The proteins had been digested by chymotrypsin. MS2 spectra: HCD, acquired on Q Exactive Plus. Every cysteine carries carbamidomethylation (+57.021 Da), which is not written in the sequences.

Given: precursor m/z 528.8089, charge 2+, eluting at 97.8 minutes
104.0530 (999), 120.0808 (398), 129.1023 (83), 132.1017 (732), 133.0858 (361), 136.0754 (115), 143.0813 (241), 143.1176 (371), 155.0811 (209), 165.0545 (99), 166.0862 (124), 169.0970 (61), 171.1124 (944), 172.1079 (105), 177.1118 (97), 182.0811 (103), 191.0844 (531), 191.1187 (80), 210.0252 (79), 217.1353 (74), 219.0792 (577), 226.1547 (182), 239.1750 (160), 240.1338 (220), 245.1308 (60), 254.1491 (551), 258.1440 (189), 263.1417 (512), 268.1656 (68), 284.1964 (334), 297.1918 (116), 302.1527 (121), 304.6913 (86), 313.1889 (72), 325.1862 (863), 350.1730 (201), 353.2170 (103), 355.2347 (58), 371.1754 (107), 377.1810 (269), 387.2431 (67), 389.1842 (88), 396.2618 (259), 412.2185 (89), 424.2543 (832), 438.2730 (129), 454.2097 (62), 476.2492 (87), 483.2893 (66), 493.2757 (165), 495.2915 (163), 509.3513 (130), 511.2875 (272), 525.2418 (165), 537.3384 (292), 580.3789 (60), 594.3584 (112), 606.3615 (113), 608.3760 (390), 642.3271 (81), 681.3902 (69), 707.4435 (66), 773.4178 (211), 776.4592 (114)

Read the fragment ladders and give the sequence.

The precursor m/z of 528.8089 at charge 2+ translates to a neutral mass of 1055.603 Da.

Reading the y ions from the C-terminus, with water plus a proton (19.018) as the start:
y1 132.1017: +113.0839 = L/I
y2 263.1417: +131.0400 = M
y3 350.1730: +87.0313 = S
y? 773.4178: +423.2448 = a stretch that the mass alone does not identify
MH+ minus the last y ion: 283.19 = a stretch that the mass alone does not identify

b series | from N-terminus | start H+ (1.007):
b2 171.1124: +170.1051 = a gap that could be A + V, or G + L/I
b3 284.1964: +113.0840 = L/I
b5 438.2730: +154.0766 = a gap that could be G + P
b6 537.3384: +99.0654 = V
b7 608.3760: +71.0376 = A
b8 707.4435: +99.0675 = V
The last b ion falls 331.16 short of MH+ minus water, which corresponds to a stretch that the mass alone does not identify

Partial sequence: <170.1051>L<154.0766>VAVSML. L = Leu or Ile.

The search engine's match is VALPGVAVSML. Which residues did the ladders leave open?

170.1051 = VA (calculated 170.106)
154.0766 = PG (calculated 154.074)
The whole peptide comes to 1055.605 Da, against 1055.603 measured.

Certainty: secure, 99%
Fragment ions: 104.0530 (Imm-M), 132.1017 (y(1)), 143.1176 (a(2)), 171.1124 (b(2)), 240.1338 (internal AVS-H2O), 245.1308 (y(2)-H2O), 254.1491 (internal PGV), 258.1440 (internal AVS), 263.1417 (y(2)), 268.1656 (internal LPG), 284.1964 (b(3)), 325.1862 (internal PGVA), 350.1730 (y(3)), 389.1842 (internal AVSM), 424.2543 (internal PGVAV), 438.2730 (b(5)), 511.2875 (internal PGVAVS), 537.3384 (b(6)), 580.3789 (a(7)), 608.3760 (b(7)), 707.4435 (b(8)), 773.4178 (y(8)), 776.4592 (b(9)-H2O)